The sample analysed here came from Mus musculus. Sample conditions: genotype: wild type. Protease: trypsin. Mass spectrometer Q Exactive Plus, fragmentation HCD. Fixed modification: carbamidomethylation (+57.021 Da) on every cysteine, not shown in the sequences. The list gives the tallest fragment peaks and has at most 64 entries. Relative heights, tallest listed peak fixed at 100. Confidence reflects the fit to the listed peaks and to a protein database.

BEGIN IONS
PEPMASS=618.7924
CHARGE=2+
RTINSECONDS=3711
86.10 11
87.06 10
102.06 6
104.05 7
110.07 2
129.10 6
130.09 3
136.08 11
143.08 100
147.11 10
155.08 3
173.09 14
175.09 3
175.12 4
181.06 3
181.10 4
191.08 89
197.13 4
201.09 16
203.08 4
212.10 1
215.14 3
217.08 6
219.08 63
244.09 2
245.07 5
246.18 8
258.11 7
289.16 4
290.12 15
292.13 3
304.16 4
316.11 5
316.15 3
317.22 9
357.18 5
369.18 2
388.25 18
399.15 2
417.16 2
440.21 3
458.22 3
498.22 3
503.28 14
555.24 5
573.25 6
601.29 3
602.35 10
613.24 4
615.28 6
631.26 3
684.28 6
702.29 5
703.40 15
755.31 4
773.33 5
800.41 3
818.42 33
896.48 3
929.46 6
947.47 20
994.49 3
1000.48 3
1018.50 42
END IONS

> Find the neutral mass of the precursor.
That works out to 1235.570 Da: (m/z − 1.00728) × 2.

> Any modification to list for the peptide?
Negative.

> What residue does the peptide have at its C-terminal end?
Lysine, written K.

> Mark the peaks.
ion	m/z
imm(E)	102.06
imm(M)	104.05
y1-H2O	129.10
y1-NH3	130.09
int(AA)	143.08
y1	147.11
int(AE-CO)	173.09
int(MA-CO)	175.09
a2	191.08
int(AE)	201.09
int(MA)	203.08
int(DT)	217.08
b2	219.08
int(ED)	245.07
y2	246.18
int(DAA)	258.11
b3	290.12
int(AED)	316.11
int(DTV)	316.15
y3	317.22
int(VDAA)	357.18
y4	388.25
int(AEDT)	417.16
y5	503.28
y6	602.35
y7	703.40
y8-H2O	800.41
y8	818.42
y9-H2O	929.46
y9	947.47
y10	1018.50

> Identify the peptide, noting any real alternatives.
SMAEDTVDAAVK (near certain, 99%)